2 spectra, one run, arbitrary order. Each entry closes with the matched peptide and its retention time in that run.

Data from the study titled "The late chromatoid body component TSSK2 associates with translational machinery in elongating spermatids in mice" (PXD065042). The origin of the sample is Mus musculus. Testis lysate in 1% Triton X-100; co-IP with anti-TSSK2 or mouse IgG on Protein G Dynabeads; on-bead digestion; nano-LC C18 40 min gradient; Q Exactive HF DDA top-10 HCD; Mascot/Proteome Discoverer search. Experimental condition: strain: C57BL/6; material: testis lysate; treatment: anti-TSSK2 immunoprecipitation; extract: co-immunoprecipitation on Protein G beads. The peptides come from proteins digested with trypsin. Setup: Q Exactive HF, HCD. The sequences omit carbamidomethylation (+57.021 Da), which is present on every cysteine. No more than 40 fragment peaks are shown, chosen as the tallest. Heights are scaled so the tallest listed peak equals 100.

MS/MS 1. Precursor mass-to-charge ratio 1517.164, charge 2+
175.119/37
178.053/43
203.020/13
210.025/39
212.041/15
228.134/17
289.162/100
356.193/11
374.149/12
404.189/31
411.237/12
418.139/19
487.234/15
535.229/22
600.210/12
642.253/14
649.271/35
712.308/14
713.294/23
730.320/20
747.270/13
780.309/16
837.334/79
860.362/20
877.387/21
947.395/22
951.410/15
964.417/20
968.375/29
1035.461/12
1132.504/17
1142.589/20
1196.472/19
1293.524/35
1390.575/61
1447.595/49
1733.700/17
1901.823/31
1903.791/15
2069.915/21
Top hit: GAINMGDAFSPAPAGTQGPPPMMGMNMN[Deamidated]NR 85% / GAINMGDAFSPAPAGTQGPPPMMGMNMNN[Deamidated]R 10%
Same sequence; the site is what is uncertain.
Peak annotations (best match): 175.12 y1, 228.13 internal IN, 289.16 y2, 356.19 b4, 404.19 y3, 418.14 internal NMGD, 487.23 b5, 535.23 y4, 642.25 b7-NH3, 649.27 y5, 712.31 b8-H2O, 713.29 b8-NH3, 730.32 b8, 780.31 y6, 837.33 y7, 860.36 b9-NH3, 877.39 b9, 947.40 b10-NH3, 951.41 y18^2, 964.42 b10, 968.38 y8, 1035.46 y20^2, 1132.50 b12, 1196.47 y10, 1293.52 y11, 1390.58 y12, 1447.60 y13, 1901.82 y18, 2069.92 y20
Recorded at 30.8 min

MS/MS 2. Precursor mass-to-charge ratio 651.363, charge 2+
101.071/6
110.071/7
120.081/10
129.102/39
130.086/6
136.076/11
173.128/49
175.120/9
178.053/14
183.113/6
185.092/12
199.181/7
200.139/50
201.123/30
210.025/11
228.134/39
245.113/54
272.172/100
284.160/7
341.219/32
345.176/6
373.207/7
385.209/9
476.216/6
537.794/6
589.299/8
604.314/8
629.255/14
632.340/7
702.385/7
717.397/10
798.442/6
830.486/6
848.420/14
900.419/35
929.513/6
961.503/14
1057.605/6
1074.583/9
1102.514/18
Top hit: NLLLTDKMKPE 99%
Peak annotations: 200.14 a2, 228.13 b2, 245.11 y2, 341.22 b3, 345.18 internal TDK, 373.21 y3, 476.22 internal TDKM, 537.79 y9^2, 632.34 y5, 848.42 y7, 929.51 b8, 961.50 y8, 1057.61 b9, 1074.58 y9
Recorded at 19.8 min